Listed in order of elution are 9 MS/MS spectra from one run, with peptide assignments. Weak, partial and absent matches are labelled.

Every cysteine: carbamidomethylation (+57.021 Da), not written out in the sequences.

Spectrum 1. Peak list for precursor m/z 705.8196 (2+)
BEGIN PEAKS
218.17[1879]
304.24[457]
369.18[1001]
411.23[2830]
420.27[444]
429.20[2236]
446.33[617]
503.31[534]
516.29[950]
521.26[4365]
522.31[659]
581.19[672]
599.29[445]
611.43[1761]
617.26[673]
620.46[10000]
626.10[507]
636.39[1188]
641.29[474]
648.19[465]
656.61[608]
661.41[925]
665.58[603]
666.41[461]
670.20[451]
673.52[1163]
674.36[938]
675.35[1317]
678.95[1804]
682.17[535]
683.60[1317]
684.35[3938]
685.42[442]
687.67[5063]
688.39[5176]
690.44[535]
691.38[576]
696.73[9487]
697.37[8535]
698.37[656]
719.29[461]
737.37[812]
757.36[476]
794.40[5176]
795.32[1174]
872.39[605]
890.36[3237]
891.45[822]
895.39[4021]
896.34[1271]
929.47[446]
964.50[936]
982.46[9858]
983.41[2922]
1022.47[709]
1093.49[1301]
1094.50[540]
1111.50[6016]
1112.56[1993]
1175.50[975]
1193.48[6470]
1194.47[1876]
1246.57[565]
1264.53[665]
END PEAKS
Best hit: [+42.0106]-EKESTGTDTSDAK
Probability correct: 90%
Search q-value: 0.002
Labelled peaks: 620.46 [y12++] | 982.46 [y10] | 696.73 [prec-H2O++] | 1193.48 [b11] | 1111.50 [y11] | 794.40 [y8] | 521.26 [y5] | 895.39 [y9] | 890.36 [b8] | 983.41 [y10 13C] | 411.23 [b3-H2O] | 429.20 [b3] | 1112.56 [y11 13C] | 218.17 [y2] | 1194.47 [b11 13C] | 611.43 [y12-H2O++] | 1093.49 [y11-H2O] | 896.34 [y9 13C] | 636.39 [y6] | 795.32 [y8 13C] | 369.18 [y7++] | 1175.50 [b11-H2O] | 516.29 [b4] | 674.36 [b6] | 964.50 [y10-H2O] | 891.45 [b8 13C] | 737.37 [y7] | 617.26 [b5] | 1264.53 [b12] | 522.31 [y5 13C] | 872.39 [b8-H2O] | 1246.57 [b12-H2O] | 503.31 [y5-H2O] | 757.36 [b7-H2O] | 719.29 [y7-H2O] | 599.29 [b5-H2O] | 420.27 [y4]

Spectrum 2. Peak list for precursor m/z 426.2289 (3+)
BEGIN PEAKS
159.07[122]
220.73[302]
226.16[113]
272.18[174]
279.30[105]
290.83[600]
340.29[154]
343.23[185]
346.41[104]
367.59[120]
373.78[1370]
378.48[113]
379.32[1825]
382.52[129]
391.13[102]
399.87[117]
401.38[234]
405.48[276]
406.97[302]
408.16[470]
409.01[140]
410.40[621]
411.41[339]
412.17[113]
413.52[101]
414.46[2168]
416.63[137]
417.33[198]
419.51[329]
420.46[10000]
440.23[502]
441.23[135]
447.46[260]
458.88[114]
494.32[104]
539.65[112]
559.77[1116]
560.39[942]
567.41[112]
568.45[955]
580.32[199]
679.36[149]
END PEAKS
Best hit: GTPKPSEGT[-18.0106]PAPR
Probability correct: 50%
Also possible: GTPKPSE[-18.0106]GTPAPR (prob. 25%); GTPKPS[-18.0106]EGTPAPR (prob. 10%)
Labelled peaks for the leading candidate: 420.46 [prec-H2O+++] | 373.78 [y11+++] | 559.77 [y11++] | 568.45 [b6] | 410.40 [b9-H2O++] | 290.83 [y6++] | 440.23 [y4] | 220.73 [y4++] | 447.46 [y9++] | 441.23 [y4 13C]

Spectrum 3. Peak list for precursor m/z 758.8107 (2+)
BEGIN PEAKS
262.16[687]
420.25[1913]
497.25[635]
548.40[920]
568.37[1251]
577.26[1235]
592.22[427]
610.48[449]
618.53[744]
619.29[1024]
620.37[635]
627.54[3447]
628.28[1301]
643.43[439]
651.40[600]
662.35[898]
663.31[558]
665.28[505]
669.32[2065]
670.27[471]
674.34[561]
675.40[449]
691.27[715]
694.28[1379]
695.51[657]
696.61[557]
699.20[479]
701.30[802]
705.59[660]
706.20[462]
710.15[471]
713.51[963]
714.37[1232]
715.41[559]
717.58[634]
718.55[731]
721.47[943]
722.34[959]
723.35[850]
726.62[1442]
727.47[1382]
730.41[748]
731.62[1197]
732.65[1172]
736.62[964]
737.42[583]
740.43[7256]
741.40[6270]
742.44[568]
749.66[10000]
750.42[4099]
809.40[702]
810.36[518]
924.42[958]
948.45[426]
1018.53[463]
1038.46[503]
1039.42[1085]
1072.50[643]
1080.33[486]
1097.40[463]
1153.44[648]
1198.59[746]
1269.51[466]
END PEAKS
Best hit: DFTN[+0.9840]NDM[+15.9949]NQGTSR
Probability correct: 55%
Also possible: DFTNN[+0.9840]DM[+15.9949]NQGTSR (prob. 40%)
Labelled peaks for the leading candidate: 749.66 [prec-H2O++] | 627.54 [y11++] | 420.25 [y4] | 568.37 [y10-H2O++] | 577.26 [y10++] | 924.42 [y8] | 548.40 [y5] | 662.35 [y6] | 701.30 [y12++] | 691.27 [b6-NH3] | 809.40 [y7] | 262.16 [y2] | 1153.44 [y10] | 1038.46 [y9] | 1080.33 [b9-NH3] | 1097.40 [b9]

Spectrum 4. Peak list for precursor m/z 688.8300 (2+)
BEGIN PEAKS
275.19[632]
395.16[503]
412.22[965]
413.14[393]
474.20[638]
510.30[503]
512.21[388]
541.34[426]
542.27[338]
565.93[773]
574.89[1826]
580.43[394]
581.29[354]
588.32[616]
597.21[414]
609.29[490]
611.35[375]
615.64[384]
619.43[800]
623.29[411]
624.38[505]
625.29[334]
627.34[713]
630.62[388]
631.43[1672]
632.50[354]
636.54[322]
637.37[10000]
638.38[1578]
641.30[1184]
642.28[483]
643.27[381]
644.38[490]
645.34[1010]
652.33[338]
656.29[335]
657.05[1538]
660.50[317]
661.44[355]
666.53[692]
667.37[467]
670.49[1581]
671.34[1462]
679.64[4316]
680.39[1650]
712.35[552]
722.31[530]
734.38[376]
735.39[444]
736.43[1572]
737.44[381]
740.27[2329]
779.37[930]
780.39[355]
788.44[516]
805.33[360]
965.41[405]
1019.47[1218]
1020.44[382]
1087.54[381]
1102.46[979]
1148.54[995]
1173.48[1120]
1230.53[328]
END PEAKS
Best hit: DLED[-18.0106]GEVPQHAGK
Probability correct: 65%
Also possible: DLEDGE[-18.0106]VPQHAGK (prob. 20%)
Labelled peaks for the leading candidate: 637.37 [y6] | 679.64 [prec-H2O++] | 740.27 [b7] | 574.89 [y11++] | 631.43 [y12++] | 638.38 [y6 13C] | 736.43 [y7] | 1019.47 [y10] | 641.30 [b6] | 1173.48 [b11] | 1148.54 [y11] | 1102.46 [b10] | 412.22 [y4] | 275.19 [y3] | 712.35 [a7] | 722.31 [b7-H2O] | 395.16 [y4-NH3] | 510.30 [y10++] | 642.28 [b6 13C] | 623.29 [b6-H2O] | 965.41 [b9] | 512.21 [b5] | 1020.44 [y10 13C] | 737.44 [y7 13C] | 1230.53 [b12]

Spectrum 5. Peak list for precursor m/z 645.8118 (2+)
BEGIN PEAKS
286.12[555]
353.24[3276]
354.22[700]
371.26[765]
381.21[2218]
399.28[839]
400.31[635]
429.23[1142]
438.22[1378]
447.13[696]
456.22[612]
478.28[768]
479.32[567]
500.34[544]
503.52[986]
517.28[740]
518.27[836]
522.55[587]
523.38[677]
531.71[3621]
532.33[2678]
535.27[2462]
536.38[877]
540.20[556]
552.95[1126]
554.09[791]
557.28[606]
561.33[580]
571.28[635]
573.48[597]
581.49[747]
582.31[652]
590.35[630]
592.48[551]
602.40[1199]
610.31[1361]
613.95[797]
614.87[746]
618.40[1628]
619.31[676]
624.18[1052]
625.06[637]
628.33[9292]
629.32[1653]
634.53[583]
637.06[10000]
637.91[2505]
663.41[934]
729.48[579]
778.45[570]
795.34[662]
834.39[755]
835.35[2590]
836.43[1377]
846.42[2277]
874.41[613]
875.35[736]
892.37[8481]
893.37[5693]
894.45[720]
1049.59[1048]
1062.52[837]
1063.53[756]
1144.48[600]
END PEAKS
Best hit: EVGIGGDQGPHD[-18.0106]K
Probability correct: 85%
Also possible: something else (prob. 15%)
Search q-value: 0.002
Labelled peaks: 637.06 [prec-H2O++] | 628.33 [b7] | 892.37 [y9] | 893.37 [y9 13C] | 531.71 [y11++] | 835.35 [y8] | 535.27 [y5] | 381.21 [y3 or b4-H2O] | 629.32 [b7 13C] | 438.22 [b5-H2O] | 836.43 [y8 13C] | 610.31 [b7-H2O] | 503.52 [y10++] | 663.41 [y6] | 536.38 [y5 13C] | 399.28 [b4] | 1062.52 [y11] | 518.27 [y5-NH3] | 478.28 [y4] | 371.26 [a4] | 581.49 [y12++] | 517.28 [y5-H2O] | 875.35 [y9-NH3] | 795.34 [b9-H2O] | 874.41 [y9-H2O] | 456.22 [b5] | 1144.48 [b12] | 778.45 [y7] | 286.12 [b3]

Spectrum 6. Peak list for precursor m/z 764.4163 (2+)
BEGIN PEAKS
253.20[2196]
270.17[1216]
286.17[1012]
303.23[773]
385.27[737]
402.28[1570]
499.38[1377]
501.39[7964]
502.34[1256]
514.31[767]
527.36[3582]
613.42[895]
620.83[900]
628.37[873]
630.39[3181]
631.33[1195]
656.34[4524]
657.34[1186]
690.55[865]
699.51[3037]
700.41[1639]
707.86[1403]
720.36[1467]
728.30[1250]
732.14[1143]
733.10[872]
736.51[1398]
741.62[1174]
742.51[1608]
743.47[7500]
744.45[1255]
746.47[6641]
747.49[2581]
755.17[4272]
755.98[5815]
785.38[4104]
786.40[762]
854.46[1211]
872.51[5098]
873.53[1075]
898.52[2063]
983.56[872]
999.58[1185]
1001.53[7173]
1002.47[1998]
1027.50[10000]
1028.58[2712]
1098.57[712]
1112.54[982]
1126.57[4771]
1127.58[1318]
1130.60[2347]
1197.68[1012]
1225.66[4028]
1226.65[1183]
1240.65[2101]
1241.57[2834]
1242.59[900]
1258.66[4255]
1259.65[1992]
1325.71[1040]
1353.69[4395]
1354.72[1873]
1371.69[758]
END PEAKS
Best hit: RQEEIEIEVVQR
Probability correct: 70%
Also possible: RQEIEEIEVVQR (prob. 25%)
Labelled peaks for the leading candidate: 1027.50 [b8] | 501.39 [y4] | 743.47 [y6] | 872.51 [y7] | 1126.57 [b9] | 656.34 [b5] | 1353.69 [b11] | 755.17 [prec-H2O++] | 785.38 [b6] | 1225.66 [b10] | 630.39 [y5] | 1028.58 [b8 13C] | 898.52 [b7] | 402.28 [y3] | 1127.58 [b9 13C] | 502.34 [y4 13C] | 744.45 [y6 13C] | 854.46 [y7-H2O] | 631.33 [y5 13C] | 657.34 [b5 13C] | 999.58 [a8] | 873.53 [y7 13C] | 1325.71 [a11] | 286.17 [y2-NH3] | 1197.68 [a10] | 628.37 [a5] | 303.23 [y2] | 514.31 [b8++] | 786.40 [b6 13C] | 1371.69 [y11] | 385.27 [y3-NH3] | 1098.57 [a9]

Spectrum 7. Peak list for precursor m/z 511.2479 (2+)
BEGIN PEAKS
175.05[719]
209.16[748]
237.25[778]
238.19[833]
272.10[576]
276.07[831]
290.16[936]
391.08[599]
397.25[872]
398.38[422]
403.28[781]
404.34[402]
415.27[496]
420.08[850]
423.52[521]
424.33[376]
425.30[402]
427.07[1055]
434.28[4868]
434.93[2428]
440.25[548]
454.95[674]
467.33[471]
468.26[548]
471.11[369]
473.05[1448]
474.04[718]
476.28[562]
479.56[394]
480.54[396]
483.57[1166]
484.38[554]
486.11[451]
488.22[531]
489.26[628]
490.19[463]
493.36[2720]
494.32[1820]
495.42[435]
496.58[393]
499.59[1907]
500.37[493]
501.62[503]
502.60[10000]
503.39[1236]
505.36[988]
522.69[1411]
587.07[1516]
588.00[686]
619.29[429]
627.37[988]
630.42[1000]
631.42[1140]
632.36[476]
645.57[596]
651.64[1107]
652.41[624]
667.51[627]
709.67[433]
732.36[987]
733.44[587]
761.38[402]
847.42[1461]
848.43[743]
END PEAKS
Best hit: SSDTDLLDR
Probability correct: 99%
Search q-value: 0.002
Labelled peaks: 502.60 [prec-H2O++] | 847.42 [y7 or b8] | 631.42 [y5] | 732.36 [b7 or y6] | 290.16 [b3 or y2] | 403.28 [y3] | 488.22 [b5-H2O] | 632.36 [y5 13C] | 619.29 [b6]

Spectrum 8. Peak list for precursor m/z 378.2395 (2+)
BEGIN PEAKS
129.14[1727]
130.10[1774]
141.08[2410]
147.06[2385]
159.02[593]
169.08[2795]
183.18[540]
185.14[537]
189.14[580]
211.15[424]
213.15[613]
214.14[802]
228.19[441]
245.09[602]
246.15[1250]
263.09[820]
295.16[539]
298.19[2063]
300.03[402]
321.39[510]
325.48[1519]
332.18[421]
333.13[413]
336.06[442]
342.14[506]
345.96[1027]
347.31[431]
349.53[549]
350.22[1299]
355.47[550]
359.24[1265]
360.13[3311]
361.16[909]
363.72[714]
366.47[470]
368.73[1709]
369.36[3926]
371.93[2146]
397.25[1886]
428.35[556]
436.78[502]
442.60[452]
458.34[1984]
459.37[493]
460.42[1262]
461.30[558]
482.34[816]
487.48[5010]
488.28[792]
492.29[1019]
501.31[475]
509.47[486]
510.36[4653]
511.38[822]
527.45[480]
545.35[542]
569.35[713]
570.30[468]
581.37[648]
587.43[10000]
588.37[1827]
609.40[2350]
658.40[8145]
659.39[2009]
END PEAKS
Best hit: PAEVLVK
Probability correct: 99%
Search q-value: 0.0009
Labelled peaks: 587.43 [y5] | 658.40 [y6] | 510.36 [b5] | 369.36 [prec-H2O++] | 169.08 [b2] | 141.08 [a2] | 147.06 [y1] | 609.40 [b6] | 298.19 [b3] | 659.39 [y6 13C] | 458.34 [y4] | 397.25 [b4] | 588.37 [y5 13C] | 130.10 [y1-NH3] | 129.14 [y1-H2O] | 359.24 [y3] | 246.15 [y2] | 492.29 [b5-H2O] | 511.38 [b5 13C] | 482.34 [a5] | 569.35 [y5-H2O] | 581.37 [a6] | 459.37 [y4 13C] | 228.19 [y2-H2O]

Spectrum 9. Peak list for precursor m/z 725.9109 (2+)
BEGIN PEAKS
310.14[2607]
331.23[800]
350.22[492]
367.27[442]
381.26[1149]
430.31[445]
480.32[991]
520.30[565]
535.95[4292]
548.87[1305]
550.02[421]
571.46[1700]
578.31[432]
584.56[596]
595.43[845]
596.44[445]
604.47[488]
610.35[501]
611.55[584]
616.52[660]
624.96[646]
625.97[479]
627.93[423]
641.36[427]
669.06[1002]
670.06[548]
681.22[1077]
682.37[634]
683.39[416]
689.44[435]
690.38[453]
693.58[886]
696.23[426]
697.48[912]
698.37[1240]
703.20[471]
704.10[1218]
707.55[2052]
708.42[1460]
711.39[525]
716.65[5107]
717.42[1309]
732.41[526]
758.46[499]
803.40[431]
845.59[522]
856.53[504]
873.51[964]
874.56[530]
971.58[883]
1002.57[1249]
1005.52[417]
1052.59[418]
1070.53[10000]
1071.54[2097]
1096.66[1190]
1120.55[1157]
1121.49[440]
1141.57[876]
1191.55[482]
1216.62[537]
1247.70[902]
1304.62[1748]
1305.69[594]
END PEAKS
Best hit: [+26.0157]-LGLAPQIHDLYGK
Probability correct: 75%
Also possible: something else (prob. 25%)
Labelled peaks: 1070.53 [y9] | 716.65 [prec-H2O++] | 535.95 [y9++] | 310.14 [b3] | 1071.54 [y9 13C] | 1304.62 [b12] | 571.46 [y10++] | 381.26 [b4] | 480.32 [y4] | 1247.70 [b11] | 971.58 [b9] | 1141.57 [y10] | 595.43 [y5] | 1305.69 [b12 13C] | 732.41 [y6] | 845.59 [y7] | 856.53 [b8] | 350.22 [y3-NH3] | 596.44 [y5 13C] | 367.27 [y3] | 627.93 [y11++] | 1052.59 [y9-H2O]

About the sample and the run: Sample conditions: run type: standard; material: synthetic tryptic peptide pool. The instrument in this experiment was Orbitrap Fusion ETD; ions were fragmented by CID. MS2 resolution: low (0.5 m/z tolerance). These are synthetic peptides, not a digest.